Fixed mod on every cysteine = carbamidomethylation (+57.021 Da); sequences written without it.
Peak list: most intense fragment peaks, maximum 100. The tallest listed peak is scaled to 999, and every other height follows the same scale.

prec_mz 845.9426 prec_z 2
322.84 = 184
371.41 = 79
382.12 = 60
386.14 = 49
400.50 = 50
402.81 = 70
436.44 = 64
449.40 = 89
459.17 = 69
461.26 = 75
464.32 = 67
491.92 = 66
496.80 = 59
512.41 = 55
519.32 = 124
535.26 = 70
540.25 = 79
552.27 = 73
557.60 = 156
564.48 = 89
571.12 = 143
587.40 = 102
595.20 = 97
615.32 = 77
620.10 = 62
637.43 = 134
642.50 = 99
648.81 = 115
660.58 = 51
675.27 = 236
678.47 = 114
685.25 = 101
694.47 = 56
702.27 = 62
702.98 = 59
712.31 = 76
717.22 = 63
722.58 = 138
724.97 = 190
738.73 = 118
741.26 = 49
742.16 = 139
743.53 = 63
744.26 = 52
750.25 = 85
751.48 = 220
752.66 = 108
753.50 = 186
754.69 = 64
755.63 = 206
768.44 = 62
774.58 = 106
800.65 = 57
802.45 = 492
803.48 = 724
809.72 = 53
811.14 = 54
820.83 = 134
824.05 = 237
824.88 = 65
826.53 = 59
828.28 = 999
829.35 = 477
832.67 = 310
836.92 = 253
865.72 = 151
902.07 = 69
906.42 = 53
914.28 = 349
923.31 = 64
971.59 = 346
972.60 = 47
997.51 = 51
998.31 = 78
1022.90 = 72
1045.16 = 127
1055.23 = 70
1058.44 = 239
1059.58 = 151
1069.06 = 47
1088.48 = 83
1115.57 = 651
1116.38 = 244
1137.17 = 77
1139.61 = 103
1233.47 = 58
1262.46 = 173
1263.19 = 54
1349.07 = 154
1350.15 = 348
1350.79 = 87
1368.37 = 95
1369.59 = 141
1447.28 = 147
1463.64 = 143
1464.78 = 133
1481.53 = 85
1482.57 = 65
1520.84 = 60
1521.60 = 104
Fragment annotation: 436.44 -> y4, 637.43 -> y6, 694.47 -> y7, 751.48 -> y8, 914.28 -> y9, 971.59 -> y10, 1058.44 -> y11, 1115.57 -> y12, 1262.46 -> y13, 675.27 -> y14++, 724.97 -> y15++, 997.51 -> b10, 1481.53 -> b15, 615.32 -> b6-H2O, 702.27 -> b7-H2O, 1463.64 -> b15-H2O, 1521.60 -> b16-NH3, 836.92 -> prec-H2O++, 752.66 -> y8 iso1, 972.60 -> y10 iso1, 1059.58 -> y11 iso1, 1116.38 -> y12 iso1, 1464.78 -> b15-H2O iso1, 1482.57 -> b15 iso1
Sequence: EIVSFGSGYGGNSLLGK[Label:13C(6)], probability 99%
Theoretical neutral mass: 1689.8669 Da; Intensity explained: 30%; Bond coverage: 12 of 16; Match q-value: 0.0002; Source protein: Phosphoenolpyruvate carboxykinase [GTP], mitochondrial (Pck2, Q8BH04); Position in protein: 245-261; Protein's organism: Mus musculus; Measured neutral mass: 1689.871 Da

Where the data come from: The sample is from Mus musculus. The digesting enzyme was trypsin. Data acquired on LTQ Orbitrap. Fragments were measured at unit resolution, so match them within 0.5 m/z.